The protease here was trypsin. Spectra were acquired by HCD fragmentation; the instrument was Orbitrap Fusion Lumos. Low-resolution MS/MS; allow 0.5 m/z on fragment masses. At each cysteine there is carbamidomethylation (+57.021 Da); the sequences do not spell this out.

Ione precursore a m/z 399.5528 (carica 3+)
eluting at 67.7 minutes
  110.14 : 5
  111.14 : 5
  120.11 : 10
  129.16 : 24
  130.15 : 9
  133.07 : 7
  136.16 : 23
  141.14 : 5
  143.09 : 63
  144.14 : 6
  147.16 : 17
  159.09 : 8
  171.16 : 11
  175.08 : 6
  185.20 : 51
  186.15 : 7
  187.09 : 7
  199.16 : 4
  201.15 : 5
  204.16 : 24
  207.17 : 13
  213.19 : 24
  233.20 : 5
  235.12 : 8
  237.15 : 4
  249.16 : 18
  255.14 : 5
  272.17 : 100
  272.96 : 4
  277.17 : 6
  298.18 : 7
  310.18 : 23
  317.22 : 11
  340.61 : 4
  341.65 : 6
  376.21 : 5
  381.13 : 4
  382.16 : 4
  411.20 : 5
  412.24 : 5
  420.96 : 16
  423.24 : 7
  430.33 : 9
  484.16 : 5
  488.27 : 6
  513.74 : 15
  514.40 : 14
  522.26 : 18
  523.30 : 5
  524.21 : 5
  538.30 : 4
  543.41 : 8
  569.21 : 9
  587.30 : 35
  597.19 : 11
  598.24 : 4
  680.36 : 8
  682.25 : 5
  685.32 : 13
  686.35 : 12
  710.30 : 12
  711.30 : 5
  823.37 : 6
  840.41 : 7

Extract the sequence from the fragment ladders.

Converting the precursor at m/z 399.5528 (3+) to neutral mass gives 1195.637 Da.

The y ladder begins at 19.018 (water plus a proton) and is read from the C-terminus:
y1 147.16: +128.14 = K/Q
y2 204.16: +57.00 = G
y3 317.22: +113.06 = L/I
y4 430.33: +113.11 = L/I
y5 543.41: +113.08 = L/I
y6 680.36: +136.95 = H
y7 840.41: +160.05 = C(+57.02)
Mass difference, last y ion to MH+: 356.23 = an unresolved gap

Result: <gap 356.23>CHLLLG(K/Q), incomplete where a mass is shown. Leu and Ile weigh the same, so both are written L.

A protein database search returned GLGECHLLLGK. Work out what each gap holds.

GLGE accounts for the 356.23 gap (calc. 356.170).
Total: 1195.638 Da calculated, 1195.637 Da from the precursor.

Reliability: high
Interpreted peaks: imm(H) = 110.14 | y_1-H2O = 129.16 | a_2 = 143.09 | y_1 = 147.16 | y_3 2+ = 159.09 | b_2 = 171.16 | y_2 = 204.16 | y_5 2+ = 272.17 | y_3 = 317.22 | y_7 2+ = 420.96 | y_4 = 430.33 | y_9 2+ = 513.74 | y_5 = 543.41 | y_6 = 680.36 | y_7 = 840.41